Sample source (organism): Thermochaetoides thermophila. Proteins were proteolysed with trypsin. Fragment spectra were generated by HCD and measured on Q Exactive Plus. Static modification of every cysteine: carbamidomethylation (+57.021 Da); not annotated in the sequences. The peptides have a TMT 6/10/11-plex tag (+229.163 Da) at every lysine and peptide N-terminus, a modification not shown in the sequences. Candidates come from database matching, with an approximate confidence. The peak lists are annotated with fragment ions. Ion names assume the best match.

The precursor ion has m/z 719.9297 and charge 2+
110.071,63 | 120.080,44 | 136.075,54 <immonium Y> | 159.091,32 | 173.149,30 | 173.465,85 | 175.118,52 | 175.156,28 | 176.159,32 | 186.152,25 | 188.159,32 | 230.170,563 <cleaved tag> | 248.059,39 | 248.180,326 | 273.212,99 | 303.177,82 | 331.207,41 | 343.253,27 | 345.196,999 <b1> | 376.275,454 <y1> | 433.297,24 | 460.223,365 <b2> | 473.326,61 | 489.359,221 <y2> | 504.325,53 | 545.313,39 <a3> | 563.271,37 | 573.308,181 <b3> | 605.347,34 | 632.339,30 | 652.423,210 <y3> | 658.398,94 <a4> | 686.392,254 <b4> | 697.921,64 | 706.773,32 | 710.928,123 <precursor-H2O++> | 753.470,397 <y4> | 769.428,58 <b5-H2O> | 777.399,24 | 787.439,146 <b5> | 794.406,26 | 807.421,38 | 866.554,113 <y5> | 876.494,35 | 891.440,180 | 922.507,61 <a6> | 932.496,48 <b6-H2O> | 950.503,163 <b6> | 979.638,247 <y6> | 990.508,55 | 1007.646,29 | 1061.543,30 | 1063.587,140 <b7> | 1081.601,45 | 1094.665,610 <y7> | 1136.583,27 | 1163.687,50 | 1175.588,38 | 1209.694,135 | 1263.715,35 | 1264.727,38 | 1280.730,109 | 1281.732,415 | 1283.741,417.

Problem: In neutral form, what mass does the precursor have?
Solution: The expression (m/z − 1.00728) × 2 evaluates to 1437.845 Da.

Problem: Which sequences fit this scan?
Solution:
1. N[Deamidated]DLITYLK, very strong

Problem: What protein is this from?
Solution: Cytochrome c (CTHT_0002850, G0RZG2, Chaetomium thermophilum), residues 97 to 104.

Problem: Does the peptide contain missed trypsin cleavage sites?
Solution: It has none.